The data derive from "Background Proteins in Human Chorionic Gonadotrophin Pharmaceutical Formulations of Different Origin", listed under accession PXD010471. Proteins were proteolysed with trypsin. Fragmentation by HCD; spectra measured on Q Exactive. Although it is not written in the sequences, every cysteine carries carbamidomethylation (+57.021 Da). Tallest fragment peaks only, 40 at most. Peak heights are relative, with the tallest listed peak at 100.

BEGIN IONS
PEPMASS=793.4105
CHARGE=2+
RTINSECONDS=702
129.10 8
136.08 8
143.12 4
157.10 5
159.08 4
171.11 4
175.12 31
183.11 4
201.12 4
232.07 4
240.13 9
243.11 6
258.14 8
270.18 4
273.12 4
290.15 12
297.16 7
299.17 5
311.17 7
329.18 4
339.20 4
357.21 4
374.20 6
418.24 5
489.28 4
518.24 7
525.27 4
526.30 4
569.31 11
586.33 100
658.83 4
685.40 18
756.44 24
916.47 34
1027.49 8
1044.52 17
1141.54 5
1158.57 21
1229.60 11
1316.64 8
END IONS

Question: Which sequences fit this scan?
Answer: VGLSANQCAVPAKDR
Confidence in the match: very strong, 99%
Runners-up: n/a

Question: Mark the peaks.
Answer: 586.33 = y5, 916.47 = y8, 175.12 = y1, 756.44 = y7, 1158.57 = y10, 685.40 = y6, 1044.52 = y9, 290.15 = y2, 1229.60 = y11, 569.31 = y5-NH3, 240.13 = int. GLS-H2O, 258.14 = int. GLS, 129.10 = a2, 1316.64 = y12, 1027.49 = y9-NH3, 243.11 = int. NQ, 418.24 = y3, 157.10 = b2, 1141.54 = y10-NH3, 143.12 = int. GL-CO, 270.18 = b3, 489.28 = y4, 339.20 = b4-H2O, 525.27 = b6-NH3, 329.18 = int. GLSA, 183.11 = int. LS-H2O, 273.12 = y2-NH3, 201.12 = int. LS, 357.21 = b4, 658.83 = y12++, 171.11 = int. GL, 159.08 = int. SA, 232.07 = int. CA